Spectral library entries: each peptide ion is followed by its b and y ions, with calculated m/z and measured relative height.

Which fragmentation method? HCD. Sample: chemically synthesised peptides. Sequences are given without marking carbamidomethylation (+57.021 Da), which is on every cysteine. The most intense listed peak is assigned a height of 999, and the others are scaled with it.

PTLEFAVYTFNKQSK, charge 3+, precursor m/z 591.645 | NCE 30
147.113	311	y1+
199.108	724	b2+
234.145	251	y2+
312.192	130	b3+
362.203	230	y3+
376.208	228	y6++
426.732	309	y7++
441.234	421	b4+
490.298	174	y4+
508.264	475	y8++
557.798	237	y9++
588.303	375	b5+
593.317	180	y10++
604.341	397	y5+
659.340	902	b6+
666.851	533	y11++
706.366	62	b12++
731.372	583	y12++
751.410	642	y6+
758.408	478	b7+
787.914	684	y13++
838.438	799	y14++
852.457	888	y7+
921.472	114	b8+
1015.521	999	y8+
1114.589	304	y9+
1185.626	181	y10+
1332.695	112	y11+

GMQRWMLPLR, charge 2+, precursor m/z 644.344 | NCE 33
175.119	999	y1+
317.128	69	b3+
385.256	352	y3+
473.229	178	b4+
498.340	185	y4+
500.746	104	b8++
629.380	165	y5+
790.349	84	b6+
815.460	447	y6+
903.433	638	b7+
1113.570	373	b9+

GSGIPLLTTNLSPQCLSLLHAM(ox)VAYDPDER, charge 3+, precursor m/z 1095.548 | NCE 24
175.119	55	y1+
304.162	160	y2+
315.166	157	b4+
516.241	378	y4+
525.303	169	b6+
638.387	229	b7+
816.888	37	y14++
840.483	53	b9+
873.430	35	y15++
954.525	38	b10+
964.437	32	y8+
1066.001	478	y18++
1109.517	720	y19++
1154.642	62	b12+
1166.059	147	y20++
1223.080	180	y21++
1273.604	275	y22++
1324.128	681	y23++
1380.670	271	y24++
1385.201	57	b26++
1437.212	56	y25++
1485.739	999	y26++

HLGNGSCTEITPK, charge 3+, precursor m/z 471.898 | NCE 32
147.113	118	y1+
211.611	27	b4++
240.122	22	b5++
244.166	999	y2+
251.150	244	b2+
283.638	33	b6++
294.174	5	y5++
308.172	62	b3+
344.697	13	y6++
345.213	261	y3+
422.215	124	b4+
424.713	20	y7++
458.297	131	y4+
479.236	355	b5+
566.268	178	b6+
587.340	160	y5+
688.388	296	y6+
726.299	37	b7+
827.346	10	b8+
848.418	111	y7+
956.389	29	b9+
1069.473	7	b10+

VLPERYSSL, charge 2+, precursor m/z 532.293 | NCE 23
132.102	7	y1+
213.160	172	b2+
219.134	10	y2+
306.166	2	y3+
426.217	999	y7++
466.745	3	b8++
482.759	35	y8++
595.356	3	b5+
625.330	8	y5+
754.373	11	y6+
758.420	2	b6+
845.452	10	b7+
851.426	612	y7+
932.484	8	b8+
964.510	6	y8+

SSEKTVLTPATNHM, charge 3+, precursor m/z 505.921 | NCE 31
150.058	98	y1+
175.071	64	b2+
287.117	135	y2+
304.114	15	b3+
335.652	954	y6++
373.208	23	b7++
386.176	87	y7++
401.160	70	y3+
423.732	116	b8++
432.209	56	b4+
502.208	205	y4+
533.257	67	b5+
573.245	301	y5+
606.824	15	y11++
615.322	47	b12++
632.325	286	b6+
670.298	999	y6+
745.409	328	b7+
771.345	80	y7+
846.457	138	b8+

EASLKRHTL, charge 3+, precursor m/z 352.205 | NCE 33
132.102	435	y1+
233.150	530	y2+
327.706	293	y5++
370.208	132	y3+
384.248	372	y6++
427.764	999	y7++
462.257	185	b8++
463.283	303	y8++
526.310	316	y4+
654.405	976	y5+
767.489	174	y6+

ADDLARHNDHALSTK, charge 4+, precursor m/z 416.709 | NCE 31
147.113	398	y1+
187.071	227	b2+
248.160	138	y2+
302.098	77	b3+
328.690	202	y6++
335.193	220	y3+
386.203	34	y7++
415.182	30	b4+
417.218	656	y11+++
443.225	82	y8++
448.277	168	y4+
454.913	371	y12+++
493.255	645	y13+++
504.728	49	b9++
519.314	248	y5+
531.597	999	y14+++
573.258	418	b10++
625.323	240	y11++
656.373	124	y6+
681.865	105	y12++